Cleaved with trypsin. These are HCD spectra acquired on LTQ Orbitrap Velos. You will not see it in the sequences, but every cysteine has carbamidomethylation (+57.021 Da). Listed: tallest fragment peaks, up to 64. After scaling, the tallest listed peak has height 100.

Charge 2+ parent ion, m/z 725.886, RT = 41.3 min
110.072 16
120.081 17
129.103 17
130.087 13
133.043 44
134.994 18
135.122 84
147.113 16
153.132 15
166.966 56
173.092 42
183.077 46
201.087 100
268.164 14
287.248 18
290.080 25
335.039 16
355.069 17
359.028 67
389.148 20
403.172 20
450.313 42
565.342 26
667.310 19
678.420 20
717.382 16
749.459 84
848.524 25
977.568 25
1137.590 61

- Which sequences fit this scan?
  EAICEVALDYK[Label:13C(6)]K[Label:13C(6)]
Certainty: 0.99

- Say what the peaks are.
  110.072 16 ?
120.081 17 ?
129.103 17 ?
130.087 13 ?
133.043 44 C(cam) immonium
134.994 18 ?
135.122 84 y1-H2O+
147.113 16 ?
153.132 15 y1+
166.966 56 ?
173.092 42 a2+
183.077 46 b2-H2O+
201.087 100 b2+
268.164 14 ?
287.248 18 y2+
290.080 25 CE internal
335.039 16 ?
355.069 17 ?
359.028 67 ?
389.148 20 CEV internal
403.172 20 ?
450.313 42 y3+
565.342 26 y4+
667.310 19 ?
678.420 20 y5+
717.382 16 precursor-NH3++
749.459 84 y6+
848.524 25 y7+
977.568 25 y8+
1137.590 61 y9+